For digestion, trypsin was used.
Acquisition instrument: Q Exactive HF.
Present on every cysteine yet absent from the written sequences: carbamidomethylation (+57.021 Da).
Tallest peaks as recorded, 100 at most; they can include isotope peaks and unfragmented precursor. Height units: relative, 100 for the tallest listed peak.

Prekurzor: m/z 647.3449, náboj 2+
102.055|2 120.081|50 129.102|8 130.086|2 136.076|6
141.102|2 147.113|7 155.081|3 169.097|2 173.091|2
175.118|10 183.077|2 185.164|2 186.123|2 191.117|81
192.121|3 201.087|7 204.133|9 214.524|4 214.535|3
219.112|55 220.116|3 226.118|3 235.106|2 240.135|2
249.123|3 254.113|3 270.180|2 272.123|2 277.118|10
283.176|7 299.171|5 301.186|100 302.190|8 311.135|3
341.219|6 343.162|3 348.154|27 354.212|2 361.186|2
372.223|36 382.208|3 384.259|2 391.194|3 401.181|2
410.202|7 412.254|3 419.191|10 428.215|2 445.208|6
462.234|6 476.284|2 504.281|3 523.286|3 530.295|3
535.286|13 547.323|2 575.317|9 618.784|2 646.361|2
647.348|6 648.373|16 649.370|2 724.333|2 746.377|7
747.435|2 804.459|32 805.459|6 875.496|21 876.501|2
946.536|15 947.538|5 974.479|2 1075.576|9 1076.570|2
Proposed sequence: AFEAAGVLYAPGK
Reliability: 0.99
Chemical formula: C61H92N14O17; Calculated mass: 1292.6765 Da; Mass error: -1.0 ppm; Intensity explained: 84%; Stretches of unproven order: A1-F2, V7-L8
Ion assignments: 102.055 = imm(E), 120.081 = imm(F), 129.102 = y1-H2O, 130.086 = y1-NH3, 136.076 = imm(Y), 141.102 = int(AP-CO), 147.113 = y1, 155.081 = int(PG), 169.097 = int(AP), 173.091 = int(EA-CO), 183.077 = int(EA-H2O), 186.123 = y2-H2O, 191.117 = a2, 192.121 = a2 iso1, 201.087 = int(EA), 204.133 = y2, 219.112 = b2, 220.116 = b2 iso1, 226.118 = int(APG), 235.106 = int(YA), 249.123 = int(FE-CO), 254.113 = int(EAA-H2O), 270.180 = int(GVL), 272.123 = int(EAA), 277.118 = int(FE), 283.176 = y3-H2O, 299.171 = int(AAGV), 301.186 = y3, 302.190 = y3 iso1, 341.219 = int(AGVL), 348.154 = b3, 354.212 = y4-H2O, 372.223 = y4, 391.194 = a4, 401.181 = b4-H2O, 419.191 = b4, 535.286 = y5, 647.348 = parent++, 747.435 = y7, 804.459 = y8, 805.459 = y8 iso1, 875.496 = y9, 876.501 = y9 iso1, 946.536 = y10, 947.538 = y10 iso1, 1075.576 = y11, 1076.570 = y11 iso1